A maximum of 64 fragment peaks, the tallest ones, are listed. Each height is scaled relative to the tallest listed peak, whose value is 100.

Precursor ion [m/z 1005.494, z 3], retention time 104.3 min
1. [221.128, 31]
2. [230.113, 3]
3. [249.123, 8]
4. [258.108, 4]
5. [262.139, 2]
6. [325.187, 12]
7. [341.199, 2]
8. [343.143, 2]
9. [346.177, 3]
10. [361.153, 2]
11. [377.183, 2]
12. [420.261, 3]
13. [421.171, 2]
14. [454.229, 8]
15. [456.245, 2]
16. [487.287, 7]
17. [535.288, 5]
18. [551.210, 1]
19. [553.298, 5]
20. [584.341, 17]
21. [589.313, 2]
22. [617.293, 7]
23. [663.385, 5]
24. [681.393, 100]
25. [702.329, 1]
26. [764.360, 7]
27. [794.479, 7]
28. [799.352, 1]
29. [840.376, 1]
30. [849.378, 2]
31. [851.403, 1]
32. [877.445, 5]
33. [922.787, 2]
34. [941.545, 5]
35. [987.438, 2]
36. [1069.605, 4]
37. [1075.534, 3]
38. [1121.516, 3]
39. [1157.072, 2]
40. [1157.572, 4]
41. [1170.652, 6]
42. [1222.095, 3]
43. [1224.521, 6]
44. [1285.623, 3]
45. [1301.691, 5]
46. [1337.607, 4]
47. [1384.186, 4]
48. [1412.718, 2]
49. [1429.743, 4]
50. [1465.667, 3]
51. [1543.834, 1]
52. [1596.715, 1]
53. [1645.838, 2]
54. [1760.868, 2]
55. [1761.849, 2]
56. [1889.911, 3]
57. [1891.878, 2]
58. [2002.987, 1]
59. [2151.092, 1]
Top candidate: TFPVQEYFLEDCIQMTQFIPPPKDK (very high, 99%)
Bond coverage: 19 of 24
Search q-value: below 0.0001
Neutral mass: 3013.460 Da
Labelled peaks: 262.139 y2+ +DK | 487.287 y4+ +PK | 584.341 y5+ +P | 681.393 y6+ +P | 341.199 y6++ | 794.479 y7+ +I | 941.545 y8+ +F | 1069.605 y9+ +Q | 1170.652 y10+ +T | 1301.691 y11+ +M | 1429.743 y12+ +Q | 1645.838 y14+ +CI | 1760.868 y15+ +D | 1889.911 y16+ +E | 2002.987 y17+ +L | 1075.534 y18++ +F | 1157.072 y19++ +Y | 1285.623 y21++ +QE | 922.787 y23+++ +PV | 249.123 b2+ +TF | 346.177 b3+ +P | 663.385 y6-H2O+ | 1412.718 y12-NH3+ | 221.128 a2+ | 230.113 internal-TQ | 258.108 internal-QE | 325.187 internal-PVQ | 343.143 internal-QMT-H2O | 361.153 internal-QMT | 377.183 internal-TQF | 420.261 internal-PPPK | 421.171 internal-QEY | 454.229 internal-PVQE | 535.288 internal-PPPKD | 617.293 internal-PVQEY | 764.360 internal-PVQEYF | 1157.572 y19++ 13C

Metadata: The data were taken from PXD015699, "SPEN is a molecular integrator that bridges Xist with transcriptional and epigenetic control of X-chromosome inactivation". This one is from Mus musculus. Proteins were subjected to digestion with trypsin. Instrument: Q Exactive HF-X, HCD.